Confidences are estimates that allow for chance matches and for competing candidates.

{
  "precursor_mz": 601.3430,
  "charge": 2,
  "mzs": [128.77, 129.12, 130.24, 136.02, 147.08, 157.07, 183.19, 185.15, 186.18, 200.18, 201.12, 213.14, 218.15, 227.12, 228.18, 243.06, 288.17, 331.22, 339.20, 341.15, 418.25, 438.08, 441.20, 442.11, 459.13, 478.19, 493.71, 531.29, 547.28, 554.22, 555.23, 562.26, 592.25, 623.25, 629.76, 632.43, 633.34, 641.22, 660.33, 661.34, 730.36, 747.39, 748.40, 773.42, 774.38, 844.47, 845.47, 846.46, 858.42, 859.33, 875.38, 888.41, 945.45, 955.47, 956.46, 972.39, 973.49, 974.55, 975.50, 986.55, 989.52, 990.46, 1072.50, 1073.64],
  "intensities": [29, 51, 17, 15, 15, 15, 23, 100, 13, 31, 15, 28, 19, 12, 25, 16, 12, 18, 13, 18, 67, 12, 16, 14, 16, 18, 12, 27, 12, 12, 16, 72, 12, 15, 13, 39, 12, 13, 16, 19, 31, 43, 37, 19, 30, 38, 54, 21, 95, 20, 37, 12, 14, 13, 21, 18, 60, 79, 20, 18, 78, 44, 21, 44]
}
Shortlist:
1. VLNQDTISIAK [firm, 99%]
PTMs: none | Formula: C52H92N14O18 | Monoisotopic mass: 1200.6714 Da | Intensity explained: 35% | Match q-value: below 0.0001 | Precursor neutral mass: 1200.671 Da | Order not shown by the fragments: V1-L2
Fragment ions: y(1)-H2O (129.12), y(1) (147.08), a(2) (185.15), y(2)-H2O (200.18), b(2) (213.14), y(2) (218.15), y(3) (331.22), y(4) (418.25), y(5) (531.29), p-H2O 2+ (592.25), y(6) (632.43), y(6) isotope (633.34), y(7) (747.39), y(8) (875.38), y(9) (989.52), y(9) isotope (990.46)

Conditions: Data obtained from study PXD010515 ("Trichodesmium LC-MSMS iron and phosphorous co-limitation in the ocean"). Organism(s): Trichodesmium erythraeum IMS101. Recorded for this sample: strain: IMS101. Digestion of the proteins employed trypsin. Data were collected on Orbitrap Fusion. Expect fragment mass errors of up to 0.5 m/z.